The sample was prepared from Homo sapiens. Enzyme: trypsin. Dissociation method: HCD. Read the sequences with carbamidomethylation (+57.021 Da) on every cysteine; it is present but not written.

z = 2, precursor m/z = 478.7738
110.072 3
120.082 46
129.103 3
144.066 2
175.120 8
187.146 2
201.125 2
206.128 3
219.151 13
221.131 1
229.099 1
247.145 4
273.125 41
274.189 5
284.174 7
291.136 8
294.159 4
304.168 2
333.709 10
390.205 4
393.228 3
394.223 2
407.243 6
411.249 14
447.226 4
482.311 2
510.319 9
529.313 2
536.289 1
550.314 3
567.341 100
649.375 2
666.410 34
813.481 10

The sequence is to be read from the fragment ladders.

At charge 2+, a precursor m/z of 478.7738 gives a neutral mass of 955.533 Da.

Here is the y series, read from the C-terminus and starting from water plus a proton (19.018):
y1 175.120: +156.102 = R
y2 274.189: +99.069 = V
y3 411.249: +137.060 = H
y4 510.319: +99.070 = V
y5 567.341: +57.022 = G
y6 666.410: +99.069 = V
y7 813.481: +147.071 = F
Subtract the last y ion from the whole peptide (MH+): 143.06 = T with the terminal +42.01

The b series is read from the N-terminus and starts from a proton (1.007):
b1 144.066: +143.059 = T with the terminal +42.01
b2 291.136: +147.070 = F
b3 390.205: +99.069 = V
b4 447.226: +57.021 = G

Spectrum assigned to [Acetyl]-TFVGVHVR (calc. 955.524 Da).

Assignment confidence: 99%
Assignments: 567.341: y5, 120.082: imm F, 273.125: b2-H2O, 666.410: y6, 411.249: y3, 219.151: internal FV-CO, 333.709: y6(2+), 813.481: y7, 510.319: y4, 291.136: b2, 175.120: y1, 284.174: y5(2+), 407.243: y7(2+), 274.189: y2, 390.205: b3, 447.226: b4, 294.159: internal GVH, 247.145: internal FV, 550.314: y5-NH3, 393.228: internal VGVH, 110.072: imm H, 394.223: y3-NH3, 144.066: b1, 304.168: internal FVG